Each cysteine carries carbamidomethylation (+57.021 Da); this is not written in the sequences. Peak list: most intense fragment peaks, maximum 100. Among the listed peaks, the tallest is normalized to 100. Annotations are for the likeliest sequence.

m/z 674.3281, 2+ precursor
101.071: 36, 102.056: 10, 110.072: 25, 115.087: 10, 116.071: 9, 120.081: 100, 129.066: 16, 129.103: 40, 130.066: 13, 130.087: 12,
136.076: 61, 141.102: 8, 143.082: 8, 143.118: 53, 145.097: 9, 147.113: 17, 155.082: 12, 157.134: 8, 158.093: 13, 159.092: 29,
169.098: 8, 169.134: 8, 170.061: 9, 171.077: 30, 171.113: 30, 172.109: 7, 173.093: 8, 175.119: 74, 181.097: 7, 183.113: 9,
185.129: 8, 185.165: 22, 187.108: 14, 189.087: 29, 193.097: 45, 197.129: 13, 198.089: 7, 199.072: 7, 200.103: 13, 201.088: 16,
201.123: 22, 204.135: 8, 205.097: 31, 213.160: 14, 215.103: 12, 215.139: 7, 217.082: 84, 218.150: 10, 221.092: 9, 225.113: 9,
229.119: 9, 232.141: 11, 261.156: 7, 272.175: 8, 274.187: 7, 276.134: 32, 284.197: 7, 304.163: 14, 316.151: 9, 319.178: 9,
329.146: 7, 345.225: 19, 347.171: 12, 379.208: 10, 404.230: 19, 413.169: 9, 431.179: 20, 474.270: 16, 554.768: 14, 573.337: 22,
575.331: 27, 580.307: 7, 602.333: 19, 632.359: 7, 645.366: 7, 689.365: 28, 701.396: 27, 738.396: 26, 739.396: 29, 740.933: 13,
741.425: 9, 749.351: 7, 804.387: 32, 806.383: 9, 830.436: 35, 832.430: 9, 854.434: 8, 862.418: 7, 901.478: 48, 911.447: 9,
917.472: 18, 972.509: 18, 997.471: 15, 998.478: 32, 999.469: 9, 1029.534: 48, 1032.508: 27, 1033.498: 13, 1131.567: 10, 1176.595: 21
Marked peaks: {"y1 +R": 175.119, "y2 +V": 274.187, "y3 +A": 345.225, "y4 +E": 474.270, "y5 +Q": 602.333, "b2 +TD": 217.082, "y1-NH3": 158.093, "b2-H2O": 199.072, "a2": 189.087, "immonium Q": 101.071, "immonium E": 102.056}
Top hit: TDPAGRM[Oxidation]QEAVR with an M+1 precursor - moderate
Observed mass: 1346.642 Da (M+1 peak)

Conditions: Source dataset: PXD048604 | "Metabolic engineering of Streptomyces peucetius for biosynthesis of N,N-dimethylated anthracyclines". Species sampled: Streptomyces peucetius subsp. caesius. The digestion used trypsin. For these measurements the instrument was Q Exactive HF and fragmentation was done by HCD.